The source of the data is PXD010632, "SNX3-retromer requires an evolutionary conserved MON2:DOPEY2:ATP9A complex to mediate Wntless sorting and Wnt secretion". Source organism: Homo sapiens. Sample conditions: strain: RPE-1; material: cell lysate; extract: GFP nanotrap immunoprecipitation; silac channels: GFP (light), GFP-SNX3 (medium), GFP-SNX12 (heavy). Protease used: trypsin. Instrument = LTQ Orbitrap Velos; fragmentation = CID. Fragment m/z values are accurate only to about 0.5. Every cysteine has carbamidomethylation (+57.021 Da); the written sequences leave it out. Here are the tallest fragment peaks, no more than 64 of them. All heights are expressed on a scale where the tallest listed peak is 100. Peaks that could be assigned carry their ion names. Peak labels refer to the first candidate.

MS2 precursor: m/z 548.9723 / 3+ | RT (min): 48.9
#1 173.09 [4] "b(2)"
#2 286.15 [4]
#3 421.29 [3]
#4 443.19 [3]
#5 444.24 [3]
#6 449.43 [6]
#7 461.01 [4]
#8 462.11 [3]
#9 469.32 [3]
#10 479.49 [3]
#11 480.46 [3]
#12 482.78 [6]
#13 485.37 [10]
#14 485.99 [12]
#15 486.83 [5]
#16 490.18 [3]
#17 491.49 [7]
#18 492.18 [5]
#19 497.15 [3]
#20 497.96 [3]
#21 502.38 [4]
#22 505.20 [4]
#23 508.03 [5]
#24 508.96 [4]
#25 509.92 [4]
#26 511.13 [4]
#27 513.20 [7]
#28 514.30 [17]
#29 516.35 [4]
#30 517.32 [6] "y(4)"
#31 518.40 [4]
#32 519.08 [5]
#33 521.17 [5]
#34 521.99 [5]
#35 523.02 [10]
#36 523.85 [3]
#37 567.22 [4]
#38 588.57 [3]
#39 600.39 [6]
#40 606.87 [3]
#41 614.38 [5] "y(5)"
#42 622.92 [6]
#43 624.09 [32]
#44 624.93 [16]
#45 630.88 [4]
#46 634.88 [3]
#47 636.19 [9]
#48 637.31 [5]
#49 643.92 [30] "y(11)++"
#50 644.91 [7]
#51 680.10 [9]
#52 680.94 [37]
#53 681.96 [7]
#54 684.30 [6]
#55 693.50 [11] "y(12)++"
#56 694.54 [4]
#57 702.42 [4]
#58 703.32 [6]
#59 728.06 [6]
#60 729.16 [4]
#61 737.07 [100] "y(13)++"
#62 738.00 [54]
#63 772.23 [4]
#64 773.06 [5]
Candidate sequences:
* TASVSINQTEPPK[Label:13C(6)15N(2)]VR[Label:13C(6)15N(4)] - 99%
Modified residues: a heavy SILAC label on K13 and a heavy SILAC label on R15
Error: -0.7 ppm
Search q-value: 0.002
Protein's organism: Homo sapiens
Neutral mass: 1643.895 Da
Residues whose order the peaks leave open: T1-A2, S5-E10, P12-R15